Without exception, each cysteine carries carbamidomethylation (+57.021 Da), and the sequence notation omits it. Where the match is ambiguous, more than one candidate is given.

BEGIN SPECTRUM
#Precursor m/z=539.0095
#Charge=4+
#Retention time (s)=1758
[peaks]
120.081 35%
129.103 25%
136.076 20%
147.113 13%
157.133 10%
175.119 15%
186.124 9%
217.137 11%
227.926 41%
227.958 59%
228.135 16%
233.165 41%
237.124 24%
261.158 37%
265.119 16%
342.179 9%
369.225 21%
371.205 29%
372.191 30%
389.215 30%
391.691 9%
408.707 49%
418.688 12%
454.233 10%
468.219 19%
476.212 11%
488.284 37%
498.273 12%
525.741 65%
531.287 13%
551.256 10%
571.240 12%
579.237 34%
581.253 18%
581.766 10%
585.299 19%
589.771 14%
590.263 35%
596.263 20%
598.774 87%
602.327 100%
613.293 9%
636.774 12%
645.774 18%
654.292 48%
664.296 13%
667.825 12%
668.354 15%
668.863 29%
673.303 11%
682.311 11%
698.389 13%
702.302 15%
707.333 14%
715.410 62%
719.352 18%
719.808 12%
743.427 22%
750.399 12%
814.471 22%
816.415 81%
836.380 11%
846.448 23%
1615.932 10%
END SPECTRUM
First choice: GRM[+15.9949]SMKEVDEQMLNVQNK, about even, 60%; or GRMSM[+15.9949]KEVDEQMLNVQNK, less likely, 35%
Precursor neutral mass: 2152.009 Da
Assignments (best match): y1-H2O+ = 129.10 | y1+ = 147.11 | int(LN) = 228.14 | y2+ = 261.16 | int(NVQ) = 342.18 | y3-H2O+ = 371.21 | y3-NH3+ = 372.19 | y3+ = 389.22 | b7++ = 418.69 | b8++ = 468.22 | y4+ = 488.28 | b9++ = 525.74 | b5+ = 579.24 | b10-H2O++ = 581.25 | y5-NH3+ = 585.30 | b10++ = 590.26 | y5+ = 602.33 | b11-NH3++ = 645.77 | b11++ = 654.29 | y6-NH3+ = 698.39 | b6+ = 707.33 | y6+ = 715.41 | b12++ = 719.81 | b7+ = 836.38 | y7+ = 846.45

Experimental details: Species in the dataset: Mus musculus and Heterocephalus glaber. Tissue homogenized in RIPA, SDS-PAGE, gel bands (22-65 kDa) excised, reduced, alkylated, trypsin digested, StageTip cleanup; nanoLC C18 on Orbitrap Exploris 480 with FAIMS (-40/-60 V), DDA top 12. The sample: extract: in-gel tryptic digest. Digested with trypsin. MS/MS on Orbitrap Exploris 480, fragmentation by HCD.